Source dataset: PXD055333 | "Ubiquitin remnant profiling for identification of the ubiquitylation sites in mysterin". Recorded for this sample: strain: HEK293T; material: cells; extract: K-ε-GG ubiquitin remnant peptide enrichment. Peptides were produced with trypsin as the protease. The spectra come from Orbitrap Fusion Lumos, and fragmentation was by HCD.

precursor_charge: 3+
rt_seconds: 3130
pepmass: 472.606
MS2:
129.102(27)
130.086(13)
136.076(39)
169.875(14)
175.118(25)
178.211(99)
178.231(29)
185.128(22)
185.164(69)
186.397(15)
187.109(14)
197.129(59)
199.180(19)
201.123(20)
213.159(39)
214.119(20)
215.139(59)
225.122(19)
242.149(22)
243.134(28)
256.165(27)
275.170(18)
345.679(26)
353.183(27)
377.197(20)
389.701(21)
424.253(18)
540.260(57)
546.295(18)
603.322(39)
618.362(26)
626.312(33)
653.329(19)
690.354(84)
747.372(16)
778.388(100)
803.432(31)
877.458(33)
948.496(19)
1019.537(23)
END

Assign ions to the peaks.
| m/z | ion |
|---|---|
| 778.388 | y6 |
| 185.164 | a2 |
| 213.159 | b2 |
| 877.458 | y7 |
| 256.165 | int. LAA |
| 129.102 | y1-H2O |
| 618.362 | y5 |
| 1019.537 | y9 |
| 242.149 | int. AAV |
| 389.701 | y6 2+ |
| 214.119 | int. AAA |
| 948.496 | y8 |
| 275.170 | y3 |
| 187.109 | y2-NH3 |
| 130.086 | y1-NH3 |

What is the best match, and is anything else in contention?
VLLAAAVC(+57.02)TK(+114.04)AGK
Confidence in the match: confident

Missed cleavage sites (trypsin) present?
None were missed.

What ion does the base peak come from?
That's y6 at m/z 778.388, in other words the last 6 residues (CTKAGK), charge 1+.

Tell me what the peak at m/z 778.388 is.
At m/z 778.388: y6, corresponding to the last 6 residues (CTKAGK), charge 1+.